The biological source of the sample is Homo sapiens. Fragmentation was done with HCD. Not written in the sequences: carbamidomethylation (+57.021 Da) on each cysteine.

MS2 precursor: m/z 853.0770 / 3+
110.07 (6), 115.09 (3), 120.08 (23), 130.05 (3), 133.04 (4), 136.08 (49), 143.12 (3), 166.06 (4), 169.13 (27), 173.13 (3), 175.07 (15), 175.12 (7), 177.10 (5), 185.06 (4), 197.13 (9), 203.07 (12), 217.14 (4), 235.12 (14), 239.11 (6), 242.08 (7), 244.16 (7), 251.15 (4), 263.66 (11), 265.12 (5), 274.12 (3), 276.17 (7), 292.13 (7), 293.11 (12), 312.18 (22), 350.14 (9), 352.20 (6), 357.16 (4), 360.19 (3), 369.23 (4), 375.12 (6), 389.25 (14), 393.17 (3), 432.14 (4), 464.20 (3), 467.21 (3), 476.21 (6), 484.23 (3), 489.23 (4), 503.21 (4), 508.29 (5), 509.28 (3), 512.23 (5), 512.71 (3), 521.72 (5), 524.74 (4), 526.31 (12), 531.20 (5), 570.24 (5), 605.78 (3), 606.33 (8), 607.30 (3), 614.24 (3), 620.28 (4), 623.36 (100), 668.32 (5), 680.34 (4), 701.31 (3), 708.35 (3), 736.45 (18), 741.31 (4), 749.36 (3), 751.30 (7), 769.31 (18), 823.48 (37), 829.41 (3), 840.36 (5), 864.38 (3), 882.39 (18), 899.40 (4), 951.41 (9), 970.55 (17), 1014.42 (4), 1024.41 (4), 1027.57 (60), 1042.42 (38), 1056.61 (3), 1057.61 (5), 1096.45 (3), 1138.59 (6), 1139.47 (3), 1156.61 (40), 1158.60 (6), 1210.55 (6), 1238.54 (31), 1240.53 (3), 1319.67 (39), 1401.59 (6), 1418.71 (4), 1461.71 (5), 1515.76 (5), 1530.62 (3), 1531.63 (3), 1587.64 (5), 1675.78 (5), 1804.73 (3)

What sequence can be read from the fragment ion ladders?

Neutral precursor mass: 2556.209 Da, from m/z 853.0770 at charge 3+.

From a start of water plus a proton (19.018), the y ions read from the C-terminal end:
y1 175.12: +156.10 = R
y2 276.17: +101.05 = T
y3 389.25: +113.08 = L/I
y4 526.31: +137.06 = H
y5 623.36: +97.05 = P
y6 736.45: +113.09 = L/I
y7 823.48: +87.03 = S
y8 970.55: +147.07 = F
y9 1027.57: +57.02 = G
y10 1156.61: +129.04 = E
y11 1319.67: +163.06 = Y
From the last y ion to the whole peptide (MH+): 1237.55 = a gap that this step does not resolve

With a proton (1.007) as the starting point, the b ladder from the N-terminus reads:
b2 203.07: +202.06 = a gap (could be A + M, or D + S, in either order)
b4 375.12: +172.05 = a gap (could be D + G, in either order)
b5 432.14: +57.02 = G
b6 531.20: +99.06 = V
b8 769.31: +238.11 = a gap (could be H + T, in either order)
b9 882.39: +113.08 = L/I
b10 1042.42: +160.03 = C(+57.02)
b12 1238.54: +196.12 = a gap (could be P + V, in either order)

So far the sequence reads {202.06}{172.05}GV{238.11}LC{196.12}YEGFSLPHLTR, with masses in place of the unread parts. L stands for leucine or isoleucine, which have the same mass.

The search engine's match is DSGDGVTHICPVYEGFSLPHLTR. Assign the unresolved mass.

The gap of 202.06 is DS, calculated 202.059.
The gap of 172.05 is GD, calculated 172.048.
The gap of 238.11 is TH, calculated 238.107.
The gap of 196.12 is PV, calculated 196.121.
Whole peptide: calculated 2556.207 Da, measured 2556.209.

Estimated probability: 0.99
Peak annotations: {"imm(H)": 110.07, "imm(F)": 120.08, "imm(C(cam))": 133.04, "imm(Y)": 136.08, "internal-PV-CO": 169.13, "a2": 175.07, "y1": 175.12, "b2-H2O": 185.06, "internal-PV": 197.13, "b2": 203.07, "internal-PH": 235.12, "internal-TH": 239.11, "b3-H2O": 242.08, "internal-HI": 251.15, "y4++": 263.66, "internal-YE-CO": 265.12, "internal-IC": 274.12, "y2": 276.17, "internal-GFS": 292.13, "internal-YE": 293.11, "y5++": 312.18, "internal-YEG": 350.14, "internal-THI": 352.20, "internal-CPV": 357.16, "internal-PVY": 360.19, "b4": 375.12, "y3": 389.25, "b5": 432.14, "internal-PVYE": 489.23, "a6": 503.21, "y4-NH3": 509.28, "internal-THIC": 512.23, "b10-H2O++": 512.71, "b10++": 521.72, "y4": 526.31, "b6": 531.20, "b11++": 570.24, "y5-NH3": 606.33, "b7-H2O": 614.24, "y5": 623.36, "b13++": 701.31, "y6": 736.45, "a8": 741.31, "b8-H2O": 751.30, "b8": 769.31, "y7": 823.48, "y14-H2O++": 829.41, "b9-H2O": 864.38, "b9": 882.39, "y8": 970.55, "b10-H2O": 1024.41, "y9": 1027.57, "b10": 1042.42, "y10-H2O": 1138.59, "y10": 1156.61, "a12": 1210.55, "b12": 1238.54, "y11": 1319.67}